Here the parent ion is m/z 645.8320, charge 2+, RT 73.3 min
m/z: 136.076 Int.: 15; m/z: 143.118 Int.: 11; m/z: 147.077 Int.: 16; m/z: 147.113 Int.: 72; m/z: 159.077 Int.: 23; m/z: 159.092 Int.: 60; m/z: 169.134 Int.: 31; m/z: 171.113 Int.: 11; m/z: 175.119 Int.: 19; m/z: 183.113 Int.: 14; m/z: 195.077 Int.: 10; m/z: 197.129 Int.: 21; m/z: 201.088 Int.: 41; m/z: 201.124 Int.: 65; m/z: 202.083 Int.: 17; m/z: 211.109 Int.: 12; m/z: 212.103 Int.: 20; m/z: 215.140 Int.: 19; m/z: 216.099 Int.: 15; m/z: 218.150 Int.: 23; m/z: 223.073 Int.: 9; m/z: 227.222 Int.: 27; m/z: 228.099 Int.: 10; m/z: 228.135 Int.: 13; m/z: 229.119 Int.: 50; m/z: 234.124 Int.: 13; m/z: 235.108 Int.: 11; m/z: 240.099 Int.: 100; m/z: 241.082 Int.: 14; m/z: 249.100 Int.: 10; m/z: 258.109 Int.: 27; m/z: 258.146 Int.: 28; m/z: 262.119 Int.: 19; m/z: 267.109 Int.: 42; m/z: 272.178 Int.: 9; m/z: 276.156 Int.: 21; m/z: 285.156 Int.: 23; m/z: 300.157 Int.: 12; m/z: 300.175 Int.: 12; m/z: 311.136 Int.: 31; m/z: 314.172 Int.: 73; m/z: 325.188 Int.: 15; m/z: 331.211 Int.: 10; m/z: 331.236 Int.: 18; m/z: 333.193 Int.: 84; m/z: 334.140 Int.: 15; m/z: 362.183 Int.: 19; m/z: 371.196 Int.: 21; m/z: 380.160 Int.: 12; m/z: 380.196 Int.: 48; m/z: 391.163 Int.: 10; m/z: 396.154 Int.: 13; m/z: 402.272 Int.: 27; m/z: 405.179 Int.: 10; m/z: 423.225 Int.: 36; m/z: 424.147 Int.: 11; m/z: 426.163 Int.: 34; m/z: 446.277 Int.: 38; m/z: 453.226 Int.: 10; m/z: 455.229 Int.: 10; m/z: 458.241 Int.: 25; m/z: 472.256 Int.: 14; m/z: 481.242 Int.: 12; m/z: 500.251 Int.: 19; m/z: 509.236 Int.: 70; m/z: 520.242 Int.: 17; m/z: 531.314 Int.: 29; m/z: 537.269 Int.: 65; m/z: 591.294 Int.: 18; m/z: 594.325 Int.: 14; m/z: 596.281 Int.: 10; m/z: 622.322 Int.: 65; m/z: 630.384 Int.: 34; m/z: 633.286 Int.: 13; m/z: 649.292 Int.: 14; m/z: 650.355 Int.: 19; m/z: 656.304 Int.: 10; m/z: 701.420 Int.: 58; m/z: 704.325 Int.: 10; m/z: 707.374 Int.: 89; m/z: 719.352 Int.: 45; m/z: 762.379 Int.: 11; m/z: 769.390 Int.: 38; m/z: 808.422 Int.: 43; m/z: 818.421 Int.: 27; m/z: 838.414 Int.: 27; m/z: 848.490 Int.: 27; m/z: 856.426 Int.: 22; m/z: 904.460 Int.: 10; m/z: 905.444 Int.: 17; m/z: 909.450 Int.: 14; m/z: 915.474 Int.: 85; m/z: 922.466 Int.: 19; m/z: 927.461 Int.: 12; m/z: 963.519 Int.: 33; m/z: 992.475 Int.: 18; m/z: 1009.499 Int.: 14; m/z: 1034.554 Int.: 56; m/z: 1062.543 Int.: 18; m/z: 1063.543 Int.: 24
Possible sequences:
* EVFPVQMEGVR: 90%
Share of listed intensity explained: 15%
Bonds covered: 7 of 10
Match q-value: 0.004
Observed mass: 1289.649 Da
Labelled peaks:
175.12,y1
201.12,a2
211.11,b2-H2O
229.12,b2
331.21,y3
455.23,b4-H2O
458.24,y8 2+
591.29,y5
719.35,y6
818.42,y7
915.47,y8
1062.54,y9
1063.54,y9 13C
Another precursor seems to contribute: LEHELFSASNTGINFEK (3+), giving y1 147.11, y2 276.16, b3 380.20, y3 423.23, b4 509.24, y4 537.27, b5 622.32, y5 650.36, y6 707.37, b6 769.39, y7 808.42, b7 856.43, y8 922.47, b8 927.46, y9 1009.50

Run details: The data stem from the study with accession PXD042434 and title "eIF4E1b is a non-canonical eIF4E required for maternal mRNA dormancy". This one is from Danio rerio. Anti-GFP agarose immunoprecipitation from oocyte or embryo lysates, on-bead tryptic digestion; nanoLC (PepMap C18, 120 min gradient) on Orbitrap Exploris 480 or Orbitrap Eclipse with FAIMS, data-dependent acquisition. The digesting enzyme was trypsin. The peptide ions were fragmented by HCD.